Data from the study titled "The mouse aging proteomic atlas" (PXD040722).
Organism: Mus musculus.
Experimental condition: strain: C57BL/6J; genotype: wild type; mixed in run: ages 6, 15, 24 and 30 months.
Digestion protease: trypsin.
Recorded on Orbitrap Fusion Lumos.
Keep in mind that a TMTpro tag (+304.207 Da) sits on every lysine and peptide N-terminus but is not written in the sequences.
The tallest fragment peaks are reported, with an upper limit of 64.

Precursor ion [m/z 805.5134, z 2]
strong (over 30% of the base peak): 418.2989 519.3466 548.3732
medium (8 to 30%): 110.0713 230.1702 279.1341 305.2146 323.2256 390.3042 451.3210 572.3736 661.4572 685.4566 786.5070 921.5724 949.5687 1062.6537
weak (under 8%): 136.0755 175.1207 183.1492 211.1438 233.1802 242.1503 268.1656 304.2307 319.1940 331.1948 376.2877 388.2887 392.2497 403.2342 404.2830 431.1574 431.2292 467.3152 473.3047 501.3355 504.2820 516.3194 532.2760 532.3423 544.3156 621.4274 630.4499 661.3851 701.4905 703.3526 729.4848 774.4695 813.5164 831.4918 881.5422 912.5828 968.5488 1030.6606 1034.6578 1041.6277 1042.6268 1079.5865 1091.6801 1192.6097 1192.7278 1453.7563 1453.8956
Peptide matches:
1. LTPIGYIPK, 99%
Modifications: only the fixed ones
Elemental formula: C65[13C]14H130N12[15N]4O18
Theoretical neutral mass: 1609.0100 Da
Bond coverage: 7 of 8
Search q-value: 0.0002
Source protein: Phosphoenolpyruvate carboxykinase, cytosolic [GTP] (Pck1, Q9Z2V4)
Protein's organism: Mus musculus
Measured neutral mass: 1609.012 Da
Peak identities:
- 548.3732: y2
- 418.2989: b1
- 519.3466: b2
- 949.5687: b6
- 305.2146: whole tag
- 1062.6537: b7
- 390.3042: a1
- 451.3210: y1
- 786.5070: b5
- 661.4572: y3
- 921.5724: a6
- 729.4848: b4
- 1091.6801: y7
- 881.5422: y5
- 431.2292: internal PIGY
- 701.4905: a4
- 1192.7278: y8
- 183.1492: internal PI-CO
- 501.3355: b2-H2O
- 136.0755: immonium Y
- 544.3156: internal PIGYI
- 268.1656: internal PIG
- 211.1438: internal PI
- 1034.6578: a7